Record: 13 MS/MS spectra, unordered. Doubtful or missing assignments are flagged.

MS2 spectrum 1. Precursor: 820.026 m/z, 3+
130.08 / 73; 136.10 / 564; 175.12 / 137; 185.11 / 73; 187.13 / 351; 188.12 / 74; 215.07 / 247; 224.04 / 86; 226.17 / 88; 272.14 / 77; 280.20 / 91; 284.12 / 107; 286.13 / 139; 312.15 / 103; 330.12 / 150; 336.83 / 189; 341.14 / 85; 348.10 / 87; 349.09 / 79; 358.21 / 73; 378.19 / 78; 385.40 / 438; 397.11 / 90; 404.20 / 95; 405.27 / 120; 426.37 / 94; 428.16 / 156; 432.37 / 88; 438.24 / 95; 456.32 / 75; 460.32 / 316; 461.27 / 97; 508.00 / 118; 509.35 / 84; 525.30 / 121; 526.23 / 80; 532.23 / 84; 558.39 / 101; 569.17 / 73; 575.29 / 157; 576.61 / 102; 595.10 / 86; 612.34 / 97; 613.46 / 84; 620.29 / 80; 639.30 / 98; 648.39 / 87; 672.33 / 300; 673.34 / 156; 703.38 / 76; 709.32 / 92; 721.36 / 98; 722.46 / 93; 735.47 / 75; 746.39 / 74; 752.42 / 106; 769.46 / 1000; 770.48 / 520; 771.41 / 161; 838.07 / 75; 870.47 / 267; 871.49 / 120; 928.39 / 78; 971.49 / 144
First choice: no reliable match

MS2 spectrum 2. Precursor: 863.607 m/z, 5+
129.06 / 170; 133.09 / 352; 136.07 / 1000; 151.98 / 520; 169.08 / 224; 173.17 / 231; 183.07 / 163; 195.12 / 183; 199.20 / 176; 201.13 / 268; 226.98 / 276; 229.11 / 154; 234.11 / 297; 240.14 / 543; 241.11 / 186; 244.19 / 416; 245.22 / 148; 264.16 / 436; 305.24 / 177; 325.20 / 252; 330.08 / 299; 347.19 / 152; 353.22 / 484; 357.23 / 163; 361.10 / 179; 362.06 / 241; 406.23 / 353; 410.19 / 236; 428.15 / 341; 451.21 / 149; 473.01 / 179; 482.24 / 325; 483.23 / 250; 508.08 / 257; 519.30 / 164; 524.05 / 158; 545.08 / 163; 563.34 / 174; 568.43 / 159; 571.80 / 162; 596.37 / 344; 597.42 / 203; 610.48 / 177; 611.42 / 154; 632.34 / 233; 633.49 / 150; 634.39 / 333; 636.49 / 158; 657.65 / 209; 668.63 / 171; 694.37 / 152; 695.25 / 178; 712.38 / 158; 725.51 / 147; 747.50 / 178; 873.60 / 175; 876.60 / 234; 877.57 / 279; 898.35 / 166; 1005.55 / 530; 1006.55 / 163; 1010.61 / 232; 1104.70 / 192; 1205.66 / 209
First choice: unassigned

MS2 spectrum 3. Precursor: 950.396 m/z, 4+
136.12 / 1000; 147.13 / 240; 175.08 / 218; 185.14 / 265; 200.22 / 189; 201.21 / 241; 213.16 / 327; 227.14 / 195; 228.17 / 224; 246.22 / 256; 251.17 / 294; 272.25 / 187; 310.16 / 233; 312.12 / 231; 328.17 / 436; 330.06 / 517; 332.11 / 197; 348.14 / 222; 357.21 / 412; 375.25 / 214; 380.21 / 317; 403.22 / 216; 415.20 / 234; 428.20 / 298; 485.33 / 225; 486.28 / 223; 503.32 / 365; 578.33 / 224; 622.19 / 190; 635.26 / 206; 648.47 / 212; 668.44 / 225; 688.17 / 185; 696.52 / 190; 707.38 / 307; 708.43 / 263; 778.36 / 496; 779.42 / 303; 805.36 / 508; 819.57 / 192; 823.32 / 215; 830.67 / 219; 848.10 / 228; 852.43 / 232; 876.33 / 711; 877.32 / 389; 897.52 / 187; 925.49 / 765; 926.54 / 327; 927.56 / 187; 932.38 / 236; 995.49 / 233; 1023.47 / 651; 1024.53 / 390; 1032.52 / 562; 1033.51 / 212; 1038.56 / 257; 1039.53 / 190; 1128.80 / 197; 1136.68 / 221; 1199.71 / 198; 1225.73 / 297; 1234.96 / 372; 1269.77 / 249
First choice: LHES[Phospho]EEAFIPDDSSQYRT[Phospho]PS[Phospho]PGEQQQVQEVK (65%); else LHES[Phospho]EEAFIPDDSS[Phospho]QYRTPS[Phospho]PGEQQQVQEVK (5%); else LHES[Phospho]EEAFIPDDS[Phospho]SQYRTPS[Phospho]PGEQQQVQEVK (5%); else LHES[Phospho]EEAFIPDDSS[Phospho]QYRT[Phospho]PSPGEQQQVQEVK (5%)
These differ only in where the modification sits.
Marked peaks (top candidate): immonium Y at 136.12, b7 at 876.33, b8 at 1023.47, y17-H3PO4²⁺ at 1032.52, b6 at 805.36, b7-H3PO4 at 778.36, y3-H2O at 357.21, b8 iso1 at 1024.53, b7 iso1 at 877.32, y4 at 503.32, b3 at 380.21, b6-H3PO4 at 707.38, b7-H3PO4 iso1 at 779.42, b2 at 251.17, b9-H3PO4 at 1038.56, y2 at 246.22, y11 at 1269.77, y1 at 147.13, y4-H2O at 485.33, y2-H2O at 228.17, b5-H3PO4 at 578.33, b6²⁺ at 403.22, y3 at 375.25, b14²⁺ at 819.57, b9-H3PO4 iso1 at 1039.53

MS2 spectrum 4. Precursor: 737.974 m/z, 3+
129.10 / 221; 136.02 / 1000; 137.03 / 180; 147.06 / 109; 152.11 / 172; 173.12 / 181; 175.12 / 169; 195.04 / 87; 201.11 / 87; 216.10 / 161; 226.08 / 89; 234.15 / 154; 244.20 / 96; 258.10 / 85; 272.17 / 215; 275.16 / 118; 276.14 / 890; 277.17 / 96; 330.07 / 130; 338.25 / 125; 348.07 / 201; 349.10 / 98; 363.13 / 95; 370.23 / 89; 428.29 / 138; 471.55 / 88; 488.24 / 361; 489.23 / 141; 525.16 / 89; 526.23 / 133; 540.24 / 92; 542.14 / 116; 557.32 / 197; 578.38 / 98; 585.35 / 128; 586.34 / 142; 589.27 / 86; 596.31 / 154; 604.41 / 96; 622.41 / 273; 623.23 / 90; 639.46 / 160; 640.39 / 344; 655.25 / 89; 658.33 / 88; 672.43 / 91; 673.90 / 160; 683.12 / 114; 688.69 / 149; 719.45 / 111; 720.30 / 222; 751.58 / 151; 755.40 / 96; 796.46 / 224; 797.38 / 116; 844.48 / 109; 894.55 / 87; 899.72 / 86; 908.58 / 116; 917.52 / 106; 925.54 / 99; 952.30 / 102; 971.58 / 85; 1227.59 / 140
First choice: LSQSVHHGASSEGS[Phospho]LS[Phospho]PDTR (75%); else LSQS[Phospho]VHHGASSEGSLS[Phospho]PDTR (10%); else LSQSVHHGASS[Phospho]EGSLS[Phospho]PDTR (5%); else LSQSVHHGAS[Phospho]SEGSLS[Phospho]PDTR (5%)
These differ only in where the modification sits.
Marked peaks (top candidate): y2 at 276.14, y4 at 488.24, y5-H3PO4 at 557.32, a2 at 173.12, y1 at 175.12, b13²⁺ or y11-H2O²⁺ at 639.46, b14-H3PO4²⁺ at 673.90, y4 iso1 at 489.23, b9 at 917.52, y5 at 655.25, b2 at 201.11, y2-H2O or b5²⁺ at 258.10

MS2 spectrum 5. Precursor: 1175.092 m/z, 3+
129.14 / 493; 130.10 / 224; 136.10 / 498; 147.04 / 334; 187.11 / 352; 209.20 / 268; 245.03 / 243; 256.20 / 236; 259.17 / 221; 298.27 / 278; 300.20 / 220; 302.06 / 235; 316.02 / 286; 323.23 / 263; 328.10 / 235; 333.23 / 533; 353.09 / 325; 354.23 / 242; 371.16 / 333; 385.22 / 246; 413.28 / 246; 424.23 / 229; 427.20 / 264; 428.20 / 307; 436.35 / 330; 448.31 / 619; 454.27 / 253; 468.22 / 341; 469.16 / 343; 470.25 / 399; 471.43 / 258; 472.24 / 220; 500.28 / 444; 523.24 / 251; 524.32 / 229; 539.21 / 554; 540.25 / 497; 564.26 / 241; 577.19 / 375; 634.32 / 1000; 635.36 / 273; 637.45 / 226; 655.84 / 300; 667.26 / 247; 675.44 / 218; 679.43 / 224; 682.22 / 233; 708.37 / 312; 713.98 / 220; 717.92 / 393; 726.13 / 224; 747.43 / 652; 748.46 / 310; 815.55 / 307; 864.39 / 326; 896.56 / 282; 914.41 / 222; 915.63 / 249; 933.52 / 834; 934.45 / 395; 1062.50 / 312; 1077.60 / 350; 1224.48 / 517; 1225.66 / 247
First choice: none found

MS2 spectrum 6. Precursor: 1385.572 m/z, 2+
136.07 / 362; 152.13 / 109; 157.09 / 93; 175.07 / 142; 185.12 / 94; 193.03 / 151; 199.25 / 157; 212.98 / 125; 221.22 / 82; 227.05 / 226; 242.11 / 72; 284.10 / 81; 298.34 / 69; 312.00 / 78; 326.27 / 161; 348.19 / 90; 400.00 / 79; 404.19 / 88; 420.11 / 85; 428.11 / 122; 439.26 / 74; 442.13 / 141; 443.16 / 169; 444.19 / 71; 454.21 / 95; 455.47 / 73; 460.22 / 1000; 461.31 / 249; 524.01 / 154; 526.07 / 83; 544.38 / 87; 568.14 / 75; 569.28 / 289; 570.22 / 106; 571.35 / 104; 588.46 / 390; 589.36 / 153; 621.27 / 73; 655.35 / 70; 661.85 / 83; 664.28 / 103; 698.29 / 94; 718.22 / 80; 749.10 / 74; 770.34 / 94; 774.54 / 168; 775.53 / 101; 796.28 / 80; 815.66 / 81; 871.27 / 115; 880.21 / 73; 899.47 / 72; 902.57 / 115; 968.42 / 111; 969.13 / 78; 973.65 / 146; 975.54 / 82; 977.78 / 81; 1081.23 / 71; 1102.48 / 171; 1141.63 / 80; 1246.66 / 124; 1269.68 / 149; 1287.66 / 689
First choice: unidentified

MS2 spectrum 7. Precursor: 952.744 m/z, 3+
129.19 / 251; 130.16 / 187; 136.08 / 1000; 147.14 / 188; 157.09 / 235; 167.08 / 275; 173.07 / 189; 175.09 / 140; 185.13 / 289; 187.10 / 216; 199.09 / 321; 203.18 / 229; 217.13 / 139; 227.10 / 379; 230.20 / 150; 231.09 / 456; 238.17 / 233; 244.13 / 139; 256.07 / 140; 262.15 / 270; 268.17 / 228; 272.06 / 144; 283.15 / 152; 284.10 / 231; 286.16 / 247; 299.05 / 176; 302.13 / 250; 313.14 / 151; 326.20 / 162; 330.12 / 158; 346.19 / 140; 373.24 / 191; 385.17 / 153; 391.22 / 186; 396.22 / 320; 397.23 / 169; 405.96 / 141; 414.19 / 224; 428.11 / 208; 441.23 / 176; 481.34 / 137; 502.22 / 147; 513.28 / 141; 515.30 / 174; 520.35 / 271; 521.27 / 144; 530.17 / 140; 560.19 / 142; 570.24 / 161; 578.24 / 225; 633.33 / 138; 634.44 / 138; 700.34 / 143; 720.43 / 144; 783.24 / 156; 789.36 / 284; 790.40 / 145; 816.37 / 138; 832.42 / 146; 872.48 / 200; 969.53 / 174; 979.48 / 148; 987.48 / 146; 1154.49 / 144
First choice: TEATQGLDYVPSAGTIS[Phospho]PTS[Phospho]SLEEDK (60%); else TEATQGLDYVPSAGTIS[Phospho]PT[Phospho]SSLEEDK (15%); else TEATQGLDYVPSAGTIS[Phospho]PTSS[Phospho]LEEDK (10%)
These differ only in where the modification sits.
Marked peaks (top candidate): immonium Y at 136.08, b2 at 231.09, y4 at 520.35, y2 at 262.15, y1-H2O at 129.19, b3 at 302.13, b3-H2O at 284.10, a2 at 203.18, y3-H2O at 373.24, y1 at 147.14, y3 at 391.22, b6-H2O at 570.24, b4-H2O at 385.17, b9 at 979.48, y4-H2O at 502.22, y9-H3PO4 at 987.48, y10-H3PO4 or y21-H2O²⁺ at 1154.49, y6 at 720.43, b5-H2O at 513.28, y2-H2O at 244.13, y5 at 633.33, b8 at 816.37

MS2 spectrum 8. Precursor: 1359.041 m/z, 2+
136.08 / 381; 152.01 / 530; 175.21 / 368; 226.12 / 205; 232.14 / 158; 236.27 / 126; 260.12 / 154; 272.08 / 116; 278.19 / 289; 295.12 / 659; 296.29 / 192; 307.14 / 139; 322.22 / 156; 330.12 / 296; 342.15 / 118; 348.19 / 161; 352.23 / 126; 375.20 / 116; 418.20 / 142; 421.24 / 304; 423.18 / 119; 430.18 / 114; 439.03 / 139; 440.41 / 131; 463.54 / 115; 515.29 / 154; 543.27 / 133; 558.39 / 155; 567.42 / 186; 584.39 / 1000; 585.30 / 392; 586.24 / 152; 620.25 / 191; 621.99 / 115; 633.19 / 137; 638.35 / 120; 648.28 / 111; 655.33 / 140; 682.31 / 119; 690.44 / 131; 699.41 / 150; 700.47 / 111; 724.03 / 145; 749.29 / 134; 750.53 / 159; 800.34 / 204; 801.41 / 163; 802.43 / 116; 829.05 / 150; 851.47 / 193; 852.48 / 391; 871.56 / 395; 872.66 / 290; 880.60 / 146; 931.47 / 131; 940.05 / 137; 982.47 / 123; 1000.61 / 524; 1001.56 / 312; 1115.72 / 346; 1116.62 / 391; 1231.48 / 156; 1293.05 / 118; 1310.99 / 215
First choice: S[Phospho]PQGSSESTSSDKEDDEATDYVFR (45%); else SPQGSSESTSS[Phospho]DKEDDEATDYVFR (20%); else SPQGSSES[Phospho]TSSDKEDDEATDYVFR (10%); else SPQGSSESTS[Phospho]SDKEDDEATDYVFR (5%)
These differ only in where the modification sits.
Marked peaks (top candidate): y4 at 584.39, b3-H3PO4 at 295.12, y8 at 1000.61, y7 at 871.56, y4 iso1 at 585.30, immonium Y at 136.08, y1 at 175.21, y9 at 1115.72, y8 iso1 at 1001.56, y3 at 421.24, y6 at 800.34, y4-NH3 at 567.42, y2 at 322.22, y5 at 699.41, b7-H3PO4 at 655.33, b4-H3PO4 at 352.23, y8-H2O at 982.47, b3-H2O at 375.20

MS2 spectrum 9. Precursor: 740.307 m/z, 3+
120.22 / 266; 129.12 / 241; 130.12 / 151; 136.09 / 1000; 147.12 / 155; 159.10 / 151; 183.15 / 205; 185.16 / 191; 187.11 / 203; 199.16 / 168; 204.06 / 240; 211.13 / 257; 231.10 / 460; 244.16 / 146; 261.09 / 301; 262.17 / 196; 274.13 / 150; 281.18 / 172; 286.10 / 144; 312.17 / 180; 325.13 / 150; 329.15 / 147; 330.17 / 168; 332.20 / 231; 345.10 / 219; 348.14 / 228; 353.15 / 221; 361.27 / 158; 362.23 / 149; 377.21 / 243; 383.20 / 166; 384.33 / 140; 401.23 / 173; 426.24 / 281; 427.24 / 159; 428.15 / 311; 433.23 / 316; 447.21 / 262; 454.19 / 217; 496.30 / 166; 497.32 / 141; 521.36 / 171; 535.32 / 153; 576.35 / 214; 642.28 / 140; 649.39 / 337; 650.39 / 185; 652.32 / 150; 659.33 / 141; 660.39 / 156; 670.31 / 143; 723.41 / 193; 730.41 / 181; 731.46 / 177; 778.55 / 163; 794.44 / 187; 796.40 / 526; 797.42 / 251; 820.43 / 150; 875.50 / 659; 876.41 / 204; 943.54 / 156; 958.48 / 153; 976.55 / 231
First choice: no reliable match

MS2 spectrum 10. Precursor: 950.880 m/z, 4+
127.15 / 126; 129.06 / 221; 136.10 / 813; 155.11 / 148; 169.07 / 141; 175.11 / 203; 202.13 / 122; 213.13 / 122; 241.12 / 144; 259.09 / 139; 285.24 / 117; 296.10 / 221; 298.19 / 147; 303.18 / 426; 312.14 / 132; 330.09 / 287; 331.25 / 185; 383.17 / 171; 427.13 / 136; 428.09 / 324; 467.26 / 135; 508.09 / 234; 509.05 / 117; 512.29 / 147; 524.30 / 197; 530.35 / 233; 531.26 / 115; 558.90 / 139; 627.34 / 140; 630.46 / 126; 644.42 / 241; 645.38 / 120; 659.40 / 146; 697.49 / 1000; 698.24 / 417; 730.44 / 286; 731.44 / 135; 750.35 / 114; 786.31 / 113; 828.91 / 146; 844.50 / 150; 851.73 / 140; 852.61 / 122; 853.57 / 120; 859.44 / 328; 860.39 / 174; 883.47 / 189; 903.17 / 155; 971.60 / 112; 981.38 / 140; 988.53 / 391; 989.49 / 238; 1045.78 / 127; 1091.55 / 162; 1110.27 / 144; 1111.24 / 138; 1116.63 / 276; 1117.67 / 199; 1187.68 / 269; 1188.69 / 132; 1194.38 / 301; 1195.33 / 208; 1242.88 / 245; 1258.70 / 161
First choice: NSTPS[Phospho]EPDS[Phospho]GQGPPAEEEEGEEEAAKEEAEAQGVR (35%); else NST[Phospho]PS[Phospho]EPDSGQGPPAEEEEGEEEAAKEEAEAQGVR (30%); else NST[Phospho]PSEPDS[Phospho]GQGPPAEEEEGEEEAAKEEAEAQGVR (30%)
These differ only in where the modification sits.
Marked peaks (top candidate): y19³⁺ at 697.49, b3 at 303.18, y9 at 988.53, y8 at 859.44, y22²⁺ at 1194.38, y7 at 730.44, y10 at 1116.63, y11 at 1187.68, y23²⁺ at 1242.88, y9 iso1 at 989.49, y5 at 530.35, y1 at 175.11, y10 iso1 at 1117.67, y3 at 331.25, y8 iso1 at 860.39, b4-NH3 at 383.17, y12 at 1258.70, y5-H2O at 512.29, y6 at 659.40, y20²⁺ at 1110.27, y10²⁺ at 558.90, y7 iso1 at 731.44, y11 iso1 at 1188.69, y19²⁺ at 1045.78, b2 at 202.13, b3-H2O at 285.24

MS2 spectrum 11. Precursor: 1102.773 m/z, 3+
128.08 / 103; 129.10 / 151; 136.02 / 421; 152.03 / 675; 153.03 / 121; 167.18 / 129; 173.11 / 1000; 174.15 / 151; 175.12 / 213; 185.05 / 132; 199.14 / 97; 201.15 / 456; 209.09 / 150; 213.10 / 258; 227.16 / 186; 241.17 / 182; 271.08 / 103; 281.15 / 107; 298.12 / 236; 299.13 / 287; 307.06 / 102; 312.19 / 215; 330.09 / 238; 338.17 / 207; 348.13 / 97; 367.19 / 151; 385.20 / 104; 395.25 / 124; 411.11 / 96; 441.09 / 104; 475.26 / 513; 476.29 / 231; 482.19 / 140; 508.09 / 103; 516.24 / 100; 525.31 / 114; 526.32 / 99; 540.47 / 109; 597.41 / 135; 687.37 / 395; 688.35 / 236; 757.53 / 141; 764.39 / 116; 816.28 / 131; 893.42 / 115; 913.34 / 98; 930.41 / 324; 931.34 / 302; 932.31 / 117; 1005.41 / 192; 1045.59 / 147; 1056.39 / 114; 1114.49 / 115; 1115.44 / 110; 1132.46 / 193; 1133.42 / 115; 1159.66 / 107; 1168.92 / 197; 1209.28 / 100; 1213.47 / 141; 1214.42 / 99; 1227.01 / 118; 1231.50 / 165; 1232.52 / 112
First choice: unassigned

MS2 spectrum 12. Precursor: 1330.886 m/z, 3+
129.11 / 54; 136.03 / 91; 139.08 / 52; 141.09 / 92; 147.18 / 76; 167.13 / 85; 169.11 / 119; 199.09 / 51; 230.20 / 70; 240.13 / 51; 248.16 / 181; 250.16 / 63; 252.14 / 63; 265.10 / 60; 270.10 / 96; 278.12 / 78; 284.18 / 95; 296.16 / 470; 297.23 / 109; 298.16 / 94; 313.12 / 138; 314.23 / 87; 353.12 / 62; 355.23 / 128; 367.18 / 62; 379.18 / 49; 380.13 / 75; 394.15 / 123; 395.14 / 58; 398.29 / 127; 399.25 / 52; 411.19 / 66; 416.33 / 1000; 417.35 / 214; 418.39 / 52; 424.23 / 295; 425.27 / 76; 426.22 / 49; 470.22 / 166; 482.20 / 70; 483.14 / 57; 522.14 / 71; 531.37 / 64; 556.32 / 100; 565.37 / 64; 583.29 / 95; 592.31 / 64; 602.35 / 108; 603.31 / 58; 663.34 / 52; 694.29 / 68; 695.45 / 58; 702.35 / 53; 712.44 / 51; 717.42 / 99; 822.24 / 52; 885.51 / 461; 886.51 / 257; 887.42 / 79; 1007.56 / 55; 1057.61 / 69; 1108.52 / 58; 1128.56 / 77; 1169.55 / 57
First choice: no confident match

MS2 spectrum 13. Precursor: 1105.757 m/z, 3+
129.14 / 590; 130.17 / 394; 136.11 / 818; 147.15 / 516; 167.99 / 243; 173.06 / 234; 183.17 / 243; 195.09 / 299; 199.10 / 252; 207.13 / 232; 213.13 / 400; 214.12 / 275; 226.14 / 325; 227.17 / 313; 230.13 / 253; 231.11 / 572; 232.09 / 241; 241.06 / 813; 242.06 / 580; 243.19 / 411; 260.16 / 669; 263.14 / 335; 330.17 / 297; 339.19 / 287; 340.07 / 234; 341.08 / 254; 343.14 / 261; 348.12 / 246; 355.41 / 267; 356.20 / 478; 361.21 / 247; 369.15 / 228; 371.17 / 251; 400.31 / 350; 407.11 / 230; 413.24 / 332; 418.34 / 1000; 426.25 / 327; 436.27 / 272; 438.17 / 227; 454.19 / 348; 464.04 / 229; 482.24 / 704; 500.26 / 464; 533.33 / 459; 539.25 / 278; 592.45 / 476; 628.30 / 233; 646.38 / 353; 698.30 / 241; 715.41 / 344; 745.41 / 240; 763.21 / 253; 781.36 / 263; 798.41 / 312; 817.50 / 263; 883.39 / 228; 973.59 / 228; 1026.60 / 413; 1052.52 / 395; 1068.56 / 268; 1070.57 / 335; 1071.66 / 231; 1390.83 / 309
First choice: not identified

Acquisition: The material is from Mus musculus. The data come from Orbitrap Fusion Lumos. The fragment scans are low resolution (about ±0.5 m/z).